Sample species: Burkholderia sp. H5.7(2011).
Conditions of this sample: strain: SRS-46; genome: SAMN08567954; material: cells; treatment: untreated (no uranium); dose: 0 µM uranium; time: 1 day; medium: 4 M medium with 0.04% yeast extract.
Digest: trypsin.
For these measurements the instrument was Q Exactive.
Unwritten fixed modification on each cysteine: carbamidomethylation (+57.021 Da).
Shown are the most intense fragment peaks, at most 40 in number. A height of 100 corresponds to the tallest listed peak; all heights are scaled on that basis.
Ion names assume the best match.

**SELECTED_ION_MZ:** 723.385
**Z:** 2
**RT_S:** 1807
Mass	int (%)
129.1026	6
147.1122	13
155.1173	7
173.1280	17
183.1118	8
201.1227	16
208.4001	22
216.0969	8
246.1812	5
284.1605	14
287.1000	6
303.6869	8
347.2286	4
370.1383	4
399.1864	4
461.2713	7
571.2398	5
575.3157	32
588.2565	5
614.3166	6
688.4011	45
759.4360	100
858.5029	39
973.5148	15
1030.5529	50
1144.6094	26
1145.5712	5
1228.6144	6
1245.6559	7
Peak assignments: y1 at 147.1122 | y2 at 246.1812 | y3 at 347.2286 | y4 at 461.2713 | y5 at 575.3157 | y6 at 688.4011 | y7 at 759.4360 | y8 at 858.5029 | y10 at 1030.5529 | y11 at 1144.6094 | y12 at 1245.6559 | b2 at 201.1227 | b6 at 588.2565 | y1-H2O at 129.1026 | y12-NH3 at 1228.6144 | y12-H2O^2 at 614.3166 | b2-H2O at 183.1118 | b3-H2O at 284.1605 | b4-NH3 at 399.1864 | b6-NH3 at 571.2398 | a2 at 173.1280 | internal-TN at 216.0969 | internal-NGD at 287.1000
Hits:
1) LSTNGDVALNNTVK (90%)
2) LSTNGDVALNNSIK (5%)
More than one peptide fits the precursor and some of the fragments.
Mods: none; Matched intensity: 88%; Cleavages seen: 11 of 13; Precursor neutral mass: 1444.755 Da; Residues whose order the peaks leave open: L1-S2, G5-D6